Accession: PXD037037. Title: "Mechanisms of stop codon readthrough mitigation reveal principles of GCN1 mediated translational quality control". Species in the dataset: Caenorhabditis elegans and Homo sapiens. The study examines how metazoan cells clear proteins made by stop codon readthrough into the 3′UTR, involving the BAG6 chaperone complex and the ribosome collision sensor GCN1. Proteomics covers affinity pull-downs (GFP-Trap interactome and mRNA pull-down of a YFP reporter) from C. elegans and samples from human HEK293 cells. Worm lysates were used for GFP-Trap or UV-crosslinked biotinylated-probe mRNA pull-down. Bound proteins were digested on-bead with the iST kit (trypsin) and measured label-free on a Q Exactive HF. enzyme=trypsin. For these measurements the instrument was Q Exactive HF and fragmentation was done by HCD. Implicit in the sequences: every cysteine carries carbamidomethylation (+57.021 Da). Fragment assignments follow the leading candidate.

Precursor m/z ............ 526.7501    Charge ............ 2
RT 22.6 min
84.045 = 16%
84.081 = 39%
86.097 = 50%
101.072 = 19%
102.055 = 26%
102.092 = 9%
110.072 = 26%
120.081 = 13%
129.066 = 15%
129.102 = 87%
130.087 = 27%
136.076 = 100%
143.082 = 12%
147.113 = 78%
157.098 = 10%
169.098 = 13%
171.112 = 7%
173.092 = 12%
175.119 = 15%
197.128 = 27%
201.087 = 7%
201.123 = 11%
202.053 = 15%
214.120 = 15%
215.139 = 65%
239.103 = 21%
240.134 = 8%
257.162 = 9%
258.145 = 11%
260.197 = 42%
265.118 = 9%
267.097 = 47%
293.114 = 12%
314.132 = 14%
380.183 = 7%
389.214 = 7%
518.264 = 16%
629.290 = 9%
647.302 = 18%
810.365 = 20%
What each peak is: imm(E-H2O) at 84.05, imm(K-NH3) at 84.08, imm(L/I) at 86.10, imm(Q) at 101.07, a1 at 102.06, y1-H2O at 129.10, y1-NH3 at 130.09, imm(Y) at 136.08, y1 at 147.11, a2 at 215.14, y2-H2O at 257.16, y2-NH3 at 258.15, internal YE-CO at 265.12, internal YE at 293.11, y3 at 389.21, y4 at 518.26, y5-H2O at 629.29, y5 at 647.30, y6 at 810.37
Shortlist:
* EIYEENQK - near certain, 99%
Modified residues: none | Bonds covered: 5 of 7 | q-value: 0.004 | Organism: Caenorhabditis elegans